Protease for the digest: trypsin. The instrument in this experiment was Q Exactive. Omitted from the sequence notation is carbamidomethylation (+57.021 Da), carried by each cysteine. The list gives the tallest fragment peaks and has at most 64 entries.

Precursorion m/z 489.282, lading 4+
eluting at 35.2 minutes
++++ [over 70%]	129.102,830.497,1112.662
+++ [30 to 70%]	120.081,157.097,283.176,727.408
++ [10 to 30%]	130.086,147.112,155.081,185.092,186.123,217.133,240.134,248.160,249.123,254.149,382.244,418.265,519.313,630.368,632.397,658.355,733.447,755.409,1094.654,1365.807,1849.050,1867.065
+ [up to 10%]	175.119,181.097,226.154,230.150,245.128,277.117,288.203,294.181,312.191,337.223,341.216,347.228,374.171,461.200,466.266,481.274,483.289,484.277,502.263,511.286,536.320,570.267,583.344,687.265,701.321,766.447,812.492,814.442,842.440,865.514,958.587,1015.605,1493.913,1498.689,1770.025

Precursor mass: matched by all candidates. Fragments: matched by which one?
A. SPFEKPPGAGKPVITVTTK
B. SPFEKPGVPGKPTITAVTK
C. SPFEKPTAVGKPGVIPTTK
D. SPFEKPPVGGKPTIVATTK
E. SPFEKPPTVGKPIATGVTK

The answer is B, SPFEKPGVPGKPTITAVTK. Count the b and y ions that match: 8 for A, 18 for B, 9 for C, 14 for D and 9 for E.

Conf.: very strong
Identified fragments: 120.08 (imm(F)), 129.10 (y1-H2O), 130.09 (y1-NH3), 147.11 (y1), 155.08 (internal PG), 157.10 (a2), 185.09 (b2), 186.12 (internal GK), 217.13 (internal PF-CO), 226.15 (internal KP), 230.15 (y2-H2O), 245.13 (internal PF), 248.16 (y2), 249.12 (internal FE-CO), 254.15 (internal PGV), 277.12 (internal FE), 283.18 (internal KPG), 294.18 (internal PTI-H2O), 312.19 (internal PTI), 347.23 (y3), 374.17 (internal PFE), 382.24 (internal KPGV), 418.27 (y4), 461.20 (b4), 481.27 (internal PGKPT), 484.28 (internal PTITA), 502.26 (internal PFEK), 519.31 (y5), 536.32 (internal PGVPGK), 583.34 (internal PTITAV), 632.40 (y6), 733.45 (y7), 812.49 (y8-H2O), 814.44 (a8), 830.50 (y8), 842.44 (b8), 958.59 (y9), 1015.61 (y10), 1094.65 (y11-H2O), 1112.66 (y11), 1365.81 (y14), 1493.91 (y15), 1770.03 (y17), 1849.05 (y18-H2O), 1867.07 (y18)